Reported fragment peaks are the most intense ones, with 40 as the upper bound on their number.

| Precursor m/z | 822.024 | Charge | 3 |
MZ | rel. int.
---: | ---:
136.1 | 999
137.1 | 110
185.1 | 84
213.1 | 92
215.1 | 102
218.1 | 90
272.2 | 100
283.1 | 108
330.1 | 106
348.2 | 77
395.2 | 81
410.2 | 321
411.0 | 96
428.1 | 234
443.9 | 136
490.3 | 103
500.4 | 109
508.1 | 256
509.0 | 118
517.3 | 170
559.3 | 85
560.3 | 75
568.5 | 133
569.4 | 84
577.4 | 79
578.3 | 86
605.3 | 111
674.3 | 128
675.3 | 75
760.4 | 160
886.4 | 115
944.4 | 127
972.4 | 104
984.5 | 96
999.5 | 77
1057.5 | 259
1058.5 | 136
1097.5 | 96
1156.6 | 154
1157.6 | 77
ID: GRLT(+79.97)PS(+79.97)PDIIVLS(+79.97)DNEASSPR (85%) / GRLT(+79.97)PS(+79.97)PDIIVLSDNEASS(+79.97)PR (10%)
Modifications: phosphorylation on T4, phosphorylation on S6 and phosphorylation on S13
Chemical formula: C94H161N28O43P3
Protein: Transcriptional repressor p66-beta (Gatad2b, Q8VHR5)
Residues: 118-138
Protein's organism: Mus musculus
Order not shown by the fragments: G1-P5, S6-D8, I10-V11, L12-D14, N15-E16, A17-S19, P20-R21
Matched peaks for the leading candidate:
272.2  y2
410.2  b4-H3PO4
411.0  b4-H3PO4 isotope
443.9  b8-H3PO4++
490.3  b4-H2O
500.4  b9-H3PO4++
517.3  y5
577.4  a5
578.3  y10++
605.3  b5
674.3  b6-H3PO4
760.4  y7
886.4  b8-H3PO4
944.4  y9-H3PO4
984.5  b8
999.5  b9-H3PO4
1057.5  y10-H3PO4
1058.5  y10-H3PO4 isotope
1097.5  b9
1156.6  y11-H3PO4
1157.6  y11-H3PO4 isotope

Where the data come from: The sample comes from Mus musculus. Data acquired on Orbitrap Fusion Lumos. Low-resolution MS/MS; allow 0.5 m/z on fragment masses.